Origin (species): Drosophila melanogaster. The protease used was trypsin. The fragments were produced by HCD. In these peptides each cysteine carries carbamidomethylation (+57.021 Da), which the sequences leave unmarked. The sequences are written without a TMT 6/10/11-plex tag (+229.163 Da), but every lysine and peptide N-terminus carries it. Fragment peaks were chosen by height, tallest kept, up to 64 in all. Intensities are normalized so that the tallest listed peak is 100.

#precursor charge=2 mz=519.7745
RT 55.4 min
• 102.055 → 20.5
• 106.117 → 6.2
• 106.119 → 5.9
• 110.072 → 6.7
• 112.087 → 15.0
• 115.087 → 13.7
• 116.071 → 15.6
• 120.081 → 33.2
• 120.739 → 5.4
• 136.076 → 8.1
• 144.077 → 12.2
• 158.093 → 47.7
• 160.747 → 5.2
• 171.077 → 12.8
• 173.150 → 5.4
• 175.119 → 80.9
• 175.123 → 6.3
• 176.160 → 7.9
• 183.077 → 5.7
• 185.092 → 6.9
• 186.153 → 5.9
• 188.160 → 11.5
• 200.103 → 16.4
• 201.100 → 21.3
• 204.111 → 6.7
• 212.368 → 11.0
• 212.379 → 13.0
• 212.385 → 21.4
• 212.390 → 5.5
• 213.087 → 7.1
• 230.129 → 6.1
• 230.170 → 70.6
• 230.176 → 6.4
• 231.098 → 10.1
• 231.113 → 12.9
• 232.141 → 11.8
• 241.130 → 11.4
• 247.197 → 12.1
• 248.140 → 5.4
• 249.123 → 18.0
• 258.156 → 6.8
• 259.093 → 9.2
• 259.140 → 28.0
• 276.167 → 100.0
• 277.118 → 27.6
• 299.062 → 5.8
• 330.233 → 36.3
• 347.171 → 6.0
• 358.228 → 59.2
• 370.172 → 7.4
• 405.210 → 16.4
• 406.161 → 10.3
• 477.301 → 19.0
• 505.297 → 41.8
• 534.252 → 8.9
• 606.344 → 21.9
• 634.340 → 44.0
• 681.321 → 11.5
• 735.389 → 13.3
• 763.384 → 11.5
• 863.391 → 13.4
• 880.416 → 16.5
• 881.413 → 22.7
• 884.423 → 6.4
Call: AGFETER (40%); AGEFTER (30%)
Labelled peaks (best match): 102.055 (Imm-E) | 112.087 (Imm-R-NH3) | 120.081 (Imm-F) | 158.093 (y1-NH3+) | 175.119 (y1+) | 230.170 (tag ion) | 330.233 (a2+) | 358.228 (b2+) | 405.210 (y3+) | 477.301 (a3+) | 505.297 (b3+) | 534.252 (y4+) | 606.344 (a4+) | 634.340 (b4+) | 681.321 (y5+) | 735.389 (b5+)